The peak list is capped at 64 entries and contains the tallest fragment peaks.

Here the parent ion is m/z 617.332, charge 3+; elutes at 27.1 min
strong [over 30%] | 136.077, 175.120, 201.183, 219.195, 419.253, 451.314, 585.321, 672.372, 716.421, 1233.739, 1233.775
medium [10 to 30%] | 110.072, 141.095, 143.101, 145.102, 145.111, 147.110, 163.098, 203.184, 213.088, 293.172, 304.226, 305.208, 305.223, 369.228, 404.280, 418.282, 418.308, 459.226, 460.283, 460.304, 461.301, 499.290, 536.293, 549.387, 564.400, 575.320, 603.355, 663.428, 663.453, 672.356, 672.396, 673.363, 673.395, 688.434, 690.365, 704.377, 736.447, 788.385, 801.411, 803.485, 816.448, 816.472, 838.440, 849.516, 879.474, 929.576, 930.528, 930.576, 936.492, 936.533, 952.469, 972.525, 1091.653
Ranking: {"(itraq8)-NPSLYGLEPDALTR": 0.99}
Modified residues: an iTRAQ 8-plex tag on the N-terminus; Elemental formula: C75[13C]7H132N21[15N]O26; Share of listed intensity explained: 33%; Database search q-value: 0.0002; Measured neutral mass: 1848.974 Da; Order not fixed by the main ion series: P2-L4, A11-T13
Annotated peaks: b1 = 419.253 | Imm-Y = 136.077 | y6 = 672.372 | b4 = 716.421 | y1 = 175.120 | b3-H2O = 585.321 | b6 = 936.492 | y5 = 575.320 | whole tag = 305.208 | y4 = 460.283 | b5 = 879.474 | b2-NH3 = 499.290 | y7 = 801.411

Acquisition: This one is from Arachis hypogaea. The peptides come from proteins digested with trypsin. The peptides were measured on TripleTOF 5600.